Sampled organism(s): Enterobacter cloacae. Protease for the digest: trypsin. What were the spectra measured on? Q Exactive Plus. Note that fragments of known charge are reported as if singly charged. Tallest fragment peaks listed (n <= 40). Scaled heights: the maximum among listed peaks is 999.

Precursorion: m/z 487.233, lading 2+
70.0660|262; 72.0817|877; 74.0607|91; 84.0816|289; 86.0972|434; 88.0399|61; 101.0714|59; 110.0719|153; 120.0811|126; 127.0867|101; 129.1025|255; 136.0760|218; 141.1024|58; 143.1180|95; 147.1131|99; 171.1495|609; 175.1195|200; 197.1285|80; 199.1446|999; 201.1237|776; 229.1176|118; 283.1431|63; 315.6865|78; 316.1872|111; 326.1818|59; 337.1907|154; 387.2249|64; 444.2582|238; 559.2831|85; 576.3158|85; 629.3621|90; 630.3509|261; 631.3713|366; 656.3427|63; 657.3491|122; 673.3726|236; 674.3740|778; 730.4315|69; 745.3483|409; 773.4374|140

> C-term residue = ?
Arginine [R].

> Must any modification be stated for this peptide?
No, nothing to report.

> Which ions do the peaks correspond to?
a2 at 201.12, immonium L/I at 86.10, y7 at 745.35, immonium P at 70.07, y4 at 444.26, y1 at 175.12, b2 at 229.12, immonium T at 74.06, y5 at 559.28, a1 at 88.04, y3-NH3 at 326.18

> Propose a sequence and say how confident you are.
DIDADTPAR
Match probability: 0.98